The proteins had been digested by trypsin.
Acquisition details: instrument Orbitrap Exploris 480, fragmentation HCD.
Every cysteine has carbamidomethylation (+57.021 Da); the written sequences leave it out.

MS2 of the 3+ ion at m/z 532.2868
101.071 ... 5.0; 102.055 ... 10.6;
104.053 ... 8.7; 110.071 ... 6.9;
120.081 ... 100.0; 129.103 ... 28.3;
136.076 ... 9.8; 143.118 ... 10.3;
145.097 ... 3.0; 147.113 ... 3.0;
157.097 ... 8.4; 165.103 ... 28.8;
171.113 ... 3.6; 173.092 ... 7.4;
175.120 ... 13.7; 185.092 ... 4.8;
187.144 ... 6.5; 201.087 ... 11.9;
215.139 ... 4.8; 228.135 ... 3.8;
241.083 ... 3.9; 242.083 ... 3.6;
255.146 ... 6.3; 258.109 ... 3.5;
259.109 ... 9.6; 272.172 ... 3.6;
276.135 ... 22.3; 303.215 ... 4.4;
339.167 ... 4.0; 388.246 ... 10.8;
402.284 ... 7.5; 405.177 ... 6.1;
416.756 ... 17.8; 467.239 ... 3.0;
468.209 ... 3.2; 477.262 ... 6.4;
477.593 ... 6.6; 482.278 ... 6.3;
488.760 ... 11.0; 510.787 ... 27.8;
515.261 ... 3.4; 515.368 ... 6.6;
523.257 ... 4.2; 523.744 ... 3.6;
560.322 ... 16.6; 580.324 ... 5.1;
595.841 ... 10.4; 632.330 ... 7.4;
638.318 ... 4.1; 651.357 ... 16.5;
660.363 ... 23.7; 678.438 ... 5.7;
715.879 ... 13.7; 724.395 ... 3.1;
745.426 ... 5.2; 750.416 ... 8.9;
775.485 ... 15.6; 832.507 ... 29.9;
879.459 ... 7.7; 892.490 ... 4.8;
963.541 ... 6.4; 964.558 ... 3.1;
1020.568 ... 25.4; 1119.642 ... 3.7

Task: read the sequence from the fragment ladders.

In neutral form, the 3+ precursor at m/z 532.2868 has a mass of 1593.839 Da.

With water plus a proton (19.018) as the starting point, the y ladder from the C-terminus reads:
y1 175.120: +156.102 = R
y2 303.215: +128.095 = K
y3 402.284: +99.069 = V
y4 515.368: +113.084 = L/I
y5 678.438: +163.070 = Y
y6 775.485: +97.047 = P
y7 832.507: +57.022 = G
y8 963.541: +131.034 = M
y9 1020.568: +57.027 = G
y10 1119.642: +99.074 = V
From the final y ion to the whole peptide (MH+): 475.20 = a stretch of undetermined residues

Reading from the N-terminal end, the b series starts at a proton (1.007):
b2 276.135: +275.128 = a gap that fits F + Q, or K + M(+15.99) (order open)
b3 405.177: +129.042 = E

From b 405.177, y 1119.642 and the neutral mass: 71.03 = A

Reading, N- to C-terminus: [275.128 Da]EAVGMGPYLVKR (unresolved stretches are given as masses). Each L may be isoleucine.

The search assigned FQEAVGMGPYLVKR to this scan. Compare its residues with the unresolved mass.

275.128 = FQ (calculated 275.127)
Peptide mass: 1593.834 Da (calculated).

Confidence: 99%
Peak annotations: 120.081 imm F, 832.507 y(7), 129.103 VG-CO internal, 510.787 y(9)++, 1020.568 y(9), 660.363 y(12)++, 276.135 b(2), 416.756 y(7)++, 560.322 y(10)++, 651.357 y(12)-H2O++, 775.485 y(6), 175.120 y(1), 715.879 y(13)-NH3++, 201.087 EA internal, 388.246 y(6)++, 102.055 imm E, 595.841 y(11)++, 143.118 AV-CO internal, 136.076 imm Y, 259.109 b(2)-NH3, 104.053 imm M, 157.097 VG internal, 402.284 y(3), 173.092 EA-CO internal, 515.368 y(4), 963.541 y(8), 482.278 y(8)++, 405.177 b(3), 678.438 y(5), 101.071 imm Q, 303.215 y(2), 228.135 AVG internal, 1119.642 y(10), 171.113 AV internal, 258.109 QE internal, 724.395 y(13)++